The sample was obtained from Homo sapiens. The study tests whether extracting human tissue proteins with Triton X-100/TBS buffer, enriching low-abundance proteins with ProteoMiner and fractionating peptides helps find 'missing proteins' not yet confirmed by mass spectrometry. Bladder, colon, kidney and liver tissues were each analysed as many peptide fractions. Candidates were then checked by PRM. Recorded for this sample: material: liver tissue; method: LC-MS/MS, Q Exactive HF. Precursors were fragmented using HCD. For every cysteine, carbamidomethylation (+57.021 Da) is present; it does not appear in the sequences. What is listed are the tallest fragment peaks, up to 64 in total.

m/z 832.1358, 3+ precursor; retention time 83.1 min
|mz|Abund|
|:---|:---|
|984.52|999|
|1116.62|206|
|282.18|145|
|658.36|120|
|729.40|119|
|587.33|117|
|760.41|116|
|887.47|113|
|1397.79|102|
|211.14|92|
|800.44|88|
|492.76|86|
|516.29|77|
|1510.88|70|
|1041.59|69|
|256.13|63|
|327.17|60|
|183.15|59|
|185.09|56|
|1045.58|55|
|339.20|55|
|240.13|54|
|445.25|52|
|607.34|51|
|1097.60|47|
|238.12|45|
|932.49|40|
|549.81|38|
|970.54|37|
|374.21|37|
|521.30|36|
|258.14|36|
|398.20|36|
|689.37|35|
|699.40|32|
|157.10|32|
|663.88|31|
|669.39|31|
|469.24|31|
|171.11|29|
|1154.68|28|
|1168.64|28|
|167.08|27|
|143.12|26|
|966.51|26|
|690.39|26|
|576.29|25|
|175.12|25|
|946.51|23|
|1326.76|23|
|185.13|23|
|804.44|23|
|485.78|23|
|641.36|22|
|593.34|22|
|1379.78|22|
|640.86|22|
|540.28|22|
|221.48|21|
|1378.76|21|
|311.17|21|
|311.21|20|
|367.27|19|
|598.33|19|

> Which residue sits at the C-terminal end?
It is arginine (R).

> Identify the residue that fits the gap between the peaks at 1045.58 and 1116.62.
Gap of 71.04 observed, consistent with residue mass 71.04 for alanine (A).

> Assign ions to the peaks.
y1+ 175.12, y4+ 374.21, y5+ 445.25, y6+ 516.29, y7+ 587.33, y8+ 658.36, y9+ 729.40, y10+ 800.44, y11+ 887.47, y12+ 984.52, y12++ 492.76, y13+ 1097.60, y14+ 1168.64, b2+ 171.11, b3+ 258.14, b8+ 804.44, b10+ 932.49, b11+ 1045.58, b12+ 1116.62, b13++ 607.34, b14+ 1326.76, b14++ 663.88, b15+ 1397.79, b15++ 699.40, b16+ 1510.88, y12-H2O+ 966.51, b3-H2O+ 240.13, b4-H2O+ 339.20, b12-H2O++ 549.81, b13-H2O++ 598.33, b15-H2O+ 1379.78, b15-H2O++ 690.39, a2+ 143.12, PS-CO internal 157.10, PS-H2O internal 167.08, PL-CO internal 183.15, PS internal 185.09, AL internal 185.13, PL internal 211.14, PSA-H2O internal 238.12, PSA internal 256.13, LAP internal 282.18, VPN internal 311.17, PSAA internal 327.17, SVPN internal 398.20, PSAAAA internal 469.24, PNVHGA internal 576.29

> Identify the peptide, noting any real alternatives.
GLSVPNVHGALAPLAIPSAAAAAAAAGR
Est. probability: 99%